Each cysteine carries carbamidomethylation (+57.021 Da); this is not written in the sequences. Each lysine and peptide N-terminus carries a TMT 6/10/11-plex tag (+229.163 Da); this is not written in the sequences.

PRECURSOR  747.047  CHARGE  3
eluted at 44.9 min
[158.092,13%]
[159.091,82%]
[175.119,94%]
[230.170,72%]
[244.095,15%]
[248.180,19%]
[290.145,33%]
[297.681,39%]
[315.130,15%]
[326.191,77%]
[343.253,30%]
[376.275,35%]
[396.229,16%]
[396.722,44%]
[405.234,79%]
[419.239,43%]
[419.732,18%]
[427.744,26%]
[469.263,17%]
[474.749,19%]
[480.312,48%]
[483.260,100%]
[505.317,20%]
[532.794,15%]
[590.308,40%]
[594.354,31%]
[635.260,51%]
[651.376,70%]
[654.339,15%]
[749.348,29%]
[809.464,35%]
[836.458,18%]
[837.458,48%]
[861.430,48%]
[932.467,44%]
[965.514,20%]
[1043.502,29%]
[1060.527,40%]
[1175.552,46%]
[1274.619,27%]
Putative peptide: LHNGWQVDQAILSEEDR 0.99
Chemical formula: C94[13C]4H152N27[15N]O32
Taxon: Homo sapiens
Observed mass: 2238.119 Da
Peptide ends: one end was not made by the enzyme
Fragment matches: y1-NH3+ at 158.092; imm. W at 159.091; y1+ at 175.119; whole tag at 230.170; internal DQ at 244.095; y2+ at 290.145; b3++ at 297.681; internal DQA at 315.130; b4++ at 326.191; b1+ at 343.253; b6-NH3++ at 474.749; b2+ at 480.312; b6++ at 483.260; b7++ at 532.794; b8++ at 590.308; b3+ at 594.354; y5+ at 635.260; b4+ at 651.376; b9++ at 654.339; a5+ at 809.464; b5+ at 837.458; y7+ at 861.430; y8+ at 932.467; b6+ at 965.514; y9-NH3+ at 1043.502; y9+ at 1060.527; y10+ at 1175.552; y11+ at 1274.619

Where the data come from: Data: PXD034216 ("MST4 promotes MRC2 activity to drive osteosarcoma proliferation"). Taxon: Homo sapiens. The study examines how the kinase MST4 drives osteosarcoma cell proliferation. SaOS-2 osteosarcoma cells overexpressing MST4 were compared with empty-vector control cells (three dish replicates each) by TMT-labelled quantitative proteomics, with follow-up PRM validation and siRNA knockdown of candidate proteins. Recorded for this sample: strain: SaOS-2; material: osteosarcoma cells; tmt mix: MST4 overexpression and empty vector control, three replicates each. The protease here was trypsin. Spectra were acquired by HCD fragmentation; the instrument was Orbitrap Fusion.